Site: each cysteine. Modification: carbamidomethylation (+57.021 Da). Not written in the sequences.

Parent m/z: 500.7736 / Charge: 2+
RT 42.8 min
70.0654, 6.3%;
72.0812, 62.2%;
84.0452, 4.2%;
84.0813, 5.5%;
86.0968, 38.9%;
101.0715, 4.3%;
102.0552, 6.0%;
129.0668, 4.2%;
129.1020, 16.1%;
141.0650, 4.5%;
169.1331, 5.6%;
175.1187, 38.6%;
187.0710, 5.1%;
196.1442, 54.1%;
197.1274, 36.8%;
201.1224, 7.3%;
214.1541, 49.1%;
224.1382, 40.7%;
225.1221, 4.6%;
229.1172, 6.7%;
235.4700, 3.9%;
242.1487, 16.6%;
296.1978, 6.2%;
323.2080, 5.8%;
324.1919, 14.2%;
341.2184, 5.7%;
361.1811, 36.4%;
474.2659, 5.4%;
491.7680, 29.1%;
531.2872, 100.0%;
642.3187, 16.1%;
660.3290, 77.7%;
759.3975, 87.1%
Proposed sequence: QLVEGIGER
Match probability: 99%
Theoretical neutral mass: 999.5349 Da
Mass error: -2.3 ppm
Cleavages seen: 6 of 8
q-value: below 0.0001
Order taken from the database: Q1-L2, G7-E8
Peak labels: [(72.0812, "V immonium"), (84.0452, "E-H2O immonium"), (86.0968, "L/I immonium"), (101.0715, "a1"), (102.0552, "E immonium"), (175.1187, "y1"), (187.0710, "internal EG"), (201.1224, "internal VE-CO"), (214.1541, "a2"), (224.1382, "b2-H2O"), (225.1221, "b2-NH3"), (229.1172, "internal VE"), (242.1487, "b2"), (323.2080, "b3-H2O"), (324.1919, "b3-NH3"), (341.2184, "b3"), (361.1811, "y3"), (474.2659, "y4"), (491.7680, "precursor-H2O^2"), (531.2872, "y5"), (642.3187, "y6-H2O"), (660.3290, "y6"), (759.3975, "y7")]

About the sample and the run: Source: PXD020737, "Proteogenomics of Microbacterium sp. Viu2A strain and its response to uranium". Organism: Microbacterium sp. Sample details: strain: Viu2A. Cleavage enzyme: trypsin. MS instrument: Q Exactive HF.